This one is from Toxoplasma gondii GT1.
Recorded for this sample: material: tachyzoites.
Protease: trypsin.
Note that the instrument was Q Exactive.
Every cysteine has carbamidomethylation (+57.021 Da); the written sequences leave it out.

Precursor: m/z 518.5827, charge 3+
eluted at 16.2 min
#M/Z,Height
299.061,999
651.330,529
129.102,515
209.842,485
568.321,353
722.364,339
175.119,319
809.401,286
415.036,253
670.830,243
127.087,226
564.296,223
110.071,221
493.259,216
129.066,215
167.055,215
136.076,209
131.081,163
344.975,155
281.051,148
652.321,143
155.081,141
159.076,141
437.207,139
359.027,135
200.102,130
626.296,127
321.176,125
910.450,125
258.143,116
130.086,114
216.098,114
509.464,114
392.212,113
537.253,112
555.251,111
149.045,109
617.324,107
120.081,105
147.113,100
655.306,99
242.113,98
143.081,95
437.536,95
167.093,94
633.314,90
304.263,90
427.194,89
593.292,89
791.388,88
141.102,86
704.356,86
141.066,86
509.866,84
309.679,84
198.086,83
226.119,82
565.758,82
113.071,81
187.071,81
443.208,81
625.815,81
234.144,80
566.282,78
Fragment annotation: y1 +K at 147.11; y2 +S at 234.14; y3 +S at 321.18; y4 +A at 392.21; y5 +T at 493.26; y6 +A at 564.30; y7 +S at 651.33; y8 +A at 722.36; y9 +S at 809.40; y10 +T at 910.45; b2 +AG at 129.07; b3 +S at 216.10; y1-H2O at 129.10; y1-NH3 at 130.09; y7-H2O at 633.31; y8-H2O at 704.36; y9-H2O at 791.39; b3-H2O at 198.09; b6-H2O at 427.19; b8-H2O at 555.25; b9-H2O at 626.30; internal AAG at 200.10
Sequence: AGSSAAGAATSASATASSK
ID confidence: 0.99
Formula: C60H104N20O28
Theoretical neutral mass: 1552.7329 Da
Share of listed intensity explained: 36%
Cleavages seen: 12 of 18
From protein: Clathrin light chain (TGGT1_213030, S7UPA7)
Observed mass: 1552.726 Da